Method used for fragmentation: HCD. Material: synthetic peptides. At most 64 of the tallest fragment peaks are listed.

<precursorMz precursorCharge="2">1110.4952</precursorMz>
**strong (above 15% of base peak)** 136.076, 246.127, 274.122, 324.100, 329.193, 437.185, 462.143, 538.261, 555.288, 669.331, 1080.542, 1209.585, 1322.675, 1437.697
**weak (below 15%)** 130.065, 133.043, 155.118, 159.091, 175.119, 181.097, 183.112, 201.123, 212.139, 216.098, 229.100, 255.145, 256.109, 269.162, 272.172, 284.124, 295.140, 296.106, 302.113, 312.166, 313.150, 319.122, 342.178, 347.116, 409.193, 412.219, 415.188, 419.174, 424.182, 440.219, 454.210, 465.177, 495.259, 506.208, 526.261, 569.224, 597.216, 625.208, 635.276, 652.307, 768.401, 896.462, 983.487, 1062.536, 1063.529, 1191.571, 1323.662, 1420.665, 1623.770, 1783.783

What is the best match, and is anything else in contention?
- C(cam)LYC(cam)WDIEPSQVNPEGPR, 0.99

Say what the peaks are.
| m/z | ion |
|---|---|
| 175.119 | y1 +R |
| 272.172 | y2 +P |
| 329.193 | y3 +G |
| 555.288 | y5 +PE |
| 669.331 | y6 +N |
| 768.401 | y7 +V |
| 896.462 | y8 +Q |
| 983.487 | y9 +S |
| 1080.542 | y10 +P |
| 1209.585 | y11 +E |
| 1322.675 | y12 +I |
| 1437.697 | y13 +D |
| 1623.770 | y14 +W |
| 274.122 | b2 +C(cam)L |
| 437.185 | b3 +Y |
| 597.216 | b4 +C(cam) |
| 255.145 | y2-17 |
| 312.166 | y3-17 |
| 538.261 | y5-17 |
| 652.307 | y6-17 |
| 1062.536 | y10-18 |
| 1191.571 | y11-18 |
| 1420.665 | y13-17 |
| 256.109 | b2-18 |
| 419.174 | b3-18 |
| 133.043 | a1 |
| 246.127 | a2 |
| 409.193 | a3 |
| 569.224 | a4 |
| 216.098 | int. SQ |
| 284.124 | int. PEG |
| 295.140 | int. PSQ-18 |
| 296.106 | int. YC(cam)-28 |
| 302.113 | int. WD |
| 313.150 | int. PSQ |
| 319.122 | int. C(cam)W-28 |
| 324.100 | int. YC(cam) |
| 342.178 | int. QVN |
| 347.116 | int. C(cam)W |
| 412.219 | int. PSQV |
| 462.143 | int. C(cam)WD |
| 526.261 | int. PSQVN |
| 625.208 | int. YC(cam)WD |
| 136.076 | immonium Y |
| 159.091 | immonium W |

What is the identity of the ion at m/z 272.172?
m/z 272.172 = y2; the last 2 residues (PR), charge 1+.

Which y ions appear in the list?
y1, y2, y3, y5, y6, y7, y8, y9, y10, y11, y12, y13 and y14.

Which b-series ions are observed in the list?
b2, b3 and b4.

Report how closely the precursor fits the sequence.
m/z (calc) = 1110.4961; error = -0.8 ppm.